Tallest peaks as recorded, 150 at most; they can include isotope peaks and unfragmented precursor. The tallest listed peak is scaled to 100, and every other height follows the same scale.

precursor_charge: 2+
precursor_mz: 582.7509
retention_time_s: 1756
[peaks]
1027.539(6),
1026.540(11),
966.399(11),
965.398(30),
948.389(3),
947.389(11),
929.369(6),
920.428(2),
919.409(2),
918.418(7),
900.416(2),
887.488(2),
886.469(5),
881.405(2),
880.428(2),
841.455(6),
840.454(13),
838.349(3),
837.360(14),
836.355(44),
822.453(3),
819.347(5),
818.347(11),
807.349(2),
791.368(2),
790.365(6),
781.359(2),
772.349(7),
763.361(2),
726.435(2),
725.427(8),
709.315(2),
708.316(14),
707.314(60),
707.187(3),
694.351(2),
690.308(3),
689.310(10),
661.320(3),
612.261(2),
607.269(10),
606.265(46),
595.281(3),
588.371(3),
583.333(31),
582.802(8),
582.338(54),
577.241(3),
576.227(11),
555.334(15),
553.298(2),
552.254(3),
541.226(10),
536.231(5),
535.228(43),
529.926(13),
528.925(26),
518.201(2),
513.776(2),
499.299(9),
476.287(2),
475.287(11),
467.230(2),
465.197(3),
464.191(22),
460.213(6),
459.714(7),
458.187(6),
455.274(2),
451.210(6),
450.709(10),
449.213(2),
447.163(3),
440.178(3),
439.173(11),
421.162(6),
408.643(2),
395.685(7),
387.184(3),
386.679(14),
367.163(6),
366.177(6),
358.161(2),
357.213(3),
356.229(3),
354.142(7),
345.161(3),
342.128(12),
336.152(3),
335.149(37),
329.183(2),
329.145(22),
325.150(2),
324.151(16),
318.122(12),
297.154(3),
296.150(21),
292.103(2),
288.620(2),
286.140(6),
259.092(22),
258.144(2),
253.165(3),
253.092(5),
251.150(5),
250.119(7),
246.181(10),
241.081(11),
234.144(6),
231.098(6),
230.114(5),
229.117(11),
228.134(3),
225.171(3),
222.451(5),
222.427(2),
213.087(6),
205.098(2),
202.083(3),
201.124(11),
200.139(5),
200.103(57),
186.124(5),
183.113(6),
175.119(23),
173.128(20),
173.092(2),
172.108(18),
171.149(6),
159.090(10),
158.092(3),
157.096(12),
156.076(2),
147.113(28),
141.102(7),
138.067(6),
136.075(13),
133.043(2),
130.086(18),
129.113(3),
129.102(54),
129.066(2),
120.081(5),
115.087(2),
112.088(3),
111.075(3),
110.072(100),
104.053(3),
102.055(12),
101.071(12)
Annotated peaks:
* 175.119 = y(1)
* 335.149 = y(2)
* 464.191 = y(3)
* 535.228 = y(4)
* 606.265 = y(5)
* 707.314 = y(6)
* 836.355 = y(7)
* 965.398 = y(8)
* 200.103 = b(2)
* 329.145 = b(3)
* 458.187 = b(4)
* 158.092 = y(1)-NH3
* 318.122 = y(2)-NH3
* 447.163 = y(3)-NH3
* 518.201 = y(4)-NH3
* 818.347 = y(7)-H2O
* 947.389 = y(8)-H2O
* 541.226 = b(5)-H2O
* 612.261 = b(6)-H2O
* 172.108 = a(2)
* 358.161 = VEE internal
* 102.055 = imm. E
* 112.088 = imm. R-NH3
* 129.113 = imm. R
* 133.043 = imm. C(cam)
* 336.152 = y(2)+i
* 465.197 = y(3)+i
* 536.231 = y(4)+i
* 607.269 = y(5)+i
* 708.316 = y(6)+i
* 709.315 = y(6)+2i
* 819.347 = y(7)-H2O+i
* 837.360 = y(7)+i
* 948.389 = y(8)-H2O+i
* 966.399 = y(8)+i
Peptide call: [+43.0058]-GVEETAAEC[+57.0215]R
ID confidence: confident, 99%
Modifications: carbamylation on the N-terminus and carbamidomethylation on C9
Molecular formula: C44H73N15O20S
Calculated monoisotopic mass: 1163.4877 Da
Precursor error: -0.4 ppm
Explained intensity: 37%
Bonds covered: 8 of 9
From protein: 17-beta-hydroxysteroid dehydrogenase 13 (HSD17B13, Q7Z5P4)
Protein positions: 72-81
Order not shown by the fragments: G1-V2
Probable co-eluting peptide: HWDHLTQVK (2+), giving y(1) 147.113, y(2) 246.181, b(3) 439.173, y(4) 475.287, b(4) 576.227, y(5) 588.371, b(5) 689.310, y(6) 725.427, b(6) 790.365, y(7) 840.454, b(7) 918.418, y(8) 1026.540

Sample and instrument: The sample is from Homo sapiens. Sample conditions: material: liver tissue; method: LC-MS/MS, Q Exactive HF. The proteins were cleaved with trypsin. Fragmentation type: HCD.